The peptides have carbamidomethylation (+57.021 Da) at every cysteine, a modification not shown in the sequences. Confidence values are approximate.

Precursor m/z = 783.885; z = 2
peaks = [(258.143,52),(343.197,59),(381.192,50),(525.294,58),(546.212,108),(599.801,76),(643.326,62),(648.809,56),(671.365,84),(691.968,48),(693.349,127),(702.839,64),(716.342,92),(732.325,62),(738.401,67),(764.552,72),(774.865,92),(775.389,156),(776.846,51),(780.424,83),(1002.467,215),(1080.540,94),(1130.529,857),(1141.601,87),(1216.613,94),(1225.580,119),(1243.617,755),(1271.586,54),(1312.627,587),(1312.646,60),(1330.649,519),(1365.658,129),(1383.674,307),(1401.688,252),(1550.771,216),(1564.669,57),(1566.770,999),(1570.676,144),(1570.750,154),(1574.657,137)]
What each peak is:
mz,ion
343.197,internal K(+86.04)Q
546.212,b4
693.349,y11-H2O^2+
1002.467,b7
1130.529,b8
1141.601,y9-NH3
1243.617,b9
1312.627,b10-H2O
1330.649,b10
1383.674,b11-H2O
1401.688,b11
1566.770,prec
Ranked matches: {"YNMHLEK(+86.04)QLSAF": 0.90}
Bond coverage: 6 of 11; Organism: Mus musculus; Stretches of unproven order: Y1-H4, L5-K7

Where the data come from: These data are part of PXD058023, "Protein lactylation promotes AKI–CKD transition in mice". The sample comes from Mus musculus. Experimental condition: material: kidney. Enzymatic digestion was performed using trypsin. The measurements were made on timsTOF Pro. Charge deconvolution was applied to those fragments whose charge was readable.